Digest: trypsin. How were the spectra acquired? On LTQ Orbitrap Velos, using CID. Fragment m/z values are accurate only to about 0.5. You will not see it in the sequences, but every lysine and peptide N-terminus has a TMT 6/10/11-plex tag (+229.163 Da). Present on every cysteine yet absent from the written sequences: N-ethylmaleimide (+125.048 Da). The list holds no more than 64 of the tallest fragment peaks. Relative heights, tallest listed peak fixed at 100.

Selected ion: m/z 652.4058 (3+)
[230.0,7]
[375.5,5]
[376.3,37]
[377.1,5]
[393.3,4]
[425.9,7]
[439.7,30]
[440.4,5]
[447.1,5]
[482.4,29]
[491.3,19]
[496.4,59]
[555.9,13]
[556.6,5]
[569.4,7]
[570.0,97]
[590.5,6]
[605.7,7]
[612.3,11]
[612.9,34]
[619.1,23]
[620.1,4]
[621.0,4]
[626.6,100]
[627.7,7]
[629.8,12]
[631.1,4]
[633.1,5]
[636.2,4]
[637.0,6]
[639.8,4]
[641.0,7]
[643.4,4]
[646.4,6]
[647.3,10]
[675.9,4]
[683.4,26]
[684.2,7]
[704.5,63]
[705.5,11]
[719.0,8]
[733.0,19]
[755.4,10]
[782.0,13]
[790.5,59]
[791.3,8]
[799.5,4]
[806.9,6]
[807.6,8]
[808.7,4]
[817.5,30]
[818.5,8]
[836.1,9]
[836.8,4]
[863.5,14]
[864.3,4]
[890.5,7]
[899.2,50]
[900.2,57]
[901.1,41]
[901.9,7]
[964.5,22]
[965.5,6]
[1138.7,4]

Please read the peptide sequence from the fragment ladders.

Converting the precursor at m/z 652.4058 (3+) to neutral mass gives 1954.196 Da.

Beginning at water plus a proton (19.018), read the y ions from the C-terminus:
y1 376.3: +357.3 = K(+229.16)
y2 491.3: +115.0 = D
y3 590.5: +99.2 = V
y4 647.3: +56.8 = G
y5 704.5: +57.2 = G
y6 817.5: +113.0 = L/I
y7 964.5: +147.0 = F
Difference between MH+ and the last y ion: 990.7 = a gap (residues unknown)

The b ladder begins at 1.007 (a proton) and is read from the N-terminus:
b1 393.3: +392.3 = Y with the terminal +229.16
b 1138.7: +745.4 = a gap (residues unknown)

Between the cleavages of b 393.3 and y 964.5, by the precursor mass: 598.4 = a gap (residues unknown)

So far the sequence reads Y<gap 598.4>FLGGVDK, with masses in place of the unread parts. L is written for L/I.

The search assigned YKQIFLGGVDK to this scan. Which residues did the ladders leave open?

598.4: K[TMT6plex]QI, 598.401 by calculation
Total: 1954.186 Da calculated, 1954.196 Da from the precursor.

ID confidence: high
Assigned peaks:
y1 376.3
y2 491.3
y3 590.5
y4 647.3
y5 704.5
y6 817.5
y7 964.5
b1 393.3
b3^2 439.7
b4^2 496.4
b5 1138.7
b5^2 570.0
b6^2 626.6
b8^2 683.4
b9^2 733.0
b10^2 790.5
y6-18 799.5
y1 iso1 377.1
y5 iso1 705.5
y6 iso1 818.5
y7 iso1 965.5